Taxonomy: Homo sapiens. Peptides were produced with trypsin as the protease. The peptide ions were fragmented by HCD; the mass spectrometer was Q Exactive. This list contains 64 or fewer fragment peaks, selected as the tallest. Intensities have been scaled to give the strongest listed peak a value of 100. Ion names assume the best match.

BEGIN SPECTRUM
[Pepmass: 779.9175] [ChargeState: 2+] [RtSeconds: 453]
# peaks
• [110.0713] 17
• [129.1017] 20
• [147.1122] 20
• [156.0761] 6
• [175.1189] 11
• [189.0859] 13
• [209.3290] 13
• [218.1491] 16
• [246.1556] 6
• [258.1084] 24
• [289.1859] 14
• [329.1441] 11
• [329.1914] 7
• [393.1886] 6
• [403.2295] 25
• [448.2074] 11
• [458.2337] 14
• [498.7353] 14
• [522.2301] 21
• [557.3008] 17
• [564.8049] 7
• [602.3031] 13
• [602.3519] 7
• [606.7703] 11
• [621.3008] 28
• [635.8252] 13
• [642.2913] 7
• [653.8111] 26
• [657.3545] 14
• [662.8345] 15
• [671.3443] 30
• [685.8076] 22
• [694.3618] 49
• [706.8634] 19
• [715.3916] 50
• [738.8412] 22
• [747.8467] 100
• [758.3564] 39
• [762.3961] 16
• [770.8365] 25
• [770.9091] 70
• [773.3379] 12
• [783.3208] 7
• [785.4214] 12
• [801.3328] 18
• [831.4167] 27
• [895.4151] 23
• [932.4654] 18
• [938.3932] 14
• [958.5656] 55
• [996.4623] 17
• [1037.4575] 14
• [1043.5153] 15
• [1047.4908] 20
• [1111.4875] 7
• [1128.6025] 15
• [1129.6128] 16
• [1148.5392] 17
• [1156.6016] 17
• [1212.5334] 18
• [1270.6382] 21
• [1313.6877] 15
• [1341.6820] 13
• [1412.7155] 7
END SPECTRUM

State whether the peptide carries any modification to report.
No modifications to list.

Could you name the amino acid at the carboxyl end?
Lysine, symbol K.

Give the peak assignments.
y1+ (147.11) | y2+ (218.15) | y3+ (289.19) | y4+ (403.23) | y14++ (715.39) | b7+ (785.42) | b10+ (1043.52) | b11+ (1156.60) | b12+ (1270.64) | b12++ (635.83) | b13+ (1341.68) | b13++ (671.34) | b14+ (1412.72) | b14++ (706.86) | y1-H2O+ (129.10) | b13-NH3++ (662.83) | a2+ (189.09) | a11+ (1128.60) | a13+ (1313.69) | precursor-H2O++ (770.91) | a11+ isotope (1129.61)

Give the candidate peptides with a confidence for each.
ESGRKVQSGNINAAK - 99%

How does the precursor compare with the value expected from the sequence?
The m/z should be 779.9184 in theory, so the error is -1.2 ppm.

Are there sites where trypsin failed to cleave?
2 missed: after R4 and K5.

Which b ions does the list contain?
b7, b10, b11, b12, b13 and b14.

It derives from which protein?
T-complex protein 1 subunit gamma (CCT3, P49368), residues 17 to 31.